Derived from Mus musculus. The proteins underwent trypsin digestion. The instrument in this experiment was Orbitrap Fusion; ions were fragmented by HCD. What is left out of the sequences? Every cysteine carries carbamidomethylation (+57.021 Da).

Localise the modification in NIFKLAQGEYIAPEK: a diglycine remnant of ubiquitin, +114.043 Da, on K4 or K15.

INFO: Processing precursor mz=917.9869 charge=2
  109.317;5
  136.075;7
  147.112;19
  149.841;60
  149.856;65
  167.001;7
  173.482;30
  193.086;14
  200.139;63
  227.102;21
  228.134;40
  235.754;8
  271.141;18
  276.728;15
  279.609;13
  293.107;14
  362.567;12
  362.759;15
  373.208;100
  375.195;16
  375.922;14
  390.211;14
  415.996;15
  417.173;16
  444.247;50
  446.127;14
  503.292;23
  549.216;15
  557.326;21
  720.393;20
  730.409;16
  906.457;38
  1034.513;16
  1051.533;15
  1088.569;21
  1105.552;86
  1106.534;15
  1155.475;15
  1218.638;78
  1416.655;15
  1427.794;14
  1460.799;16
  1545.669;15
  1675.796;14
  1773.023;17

Modification at K4 explains y3 at 373.208, y10 at 1105.552 and y11 at 1218.638; modification at K15 does not. K4 bears the modification, and the peptide is NIFK[GG]LAQGEYIAPEK.

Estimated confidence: confident
Labelled peaks: imm Y (136.08), y1 (147.11), a2 (200.14), int. PE (227.10), b2 (228.13), y3 (373.21), int. FK[GG] (390.21), y4 (444.25), y5 (557.33), y6 (720.39), y8 (906.46), y9 (1034.51), y10 (1105.55), y11 (1218.64)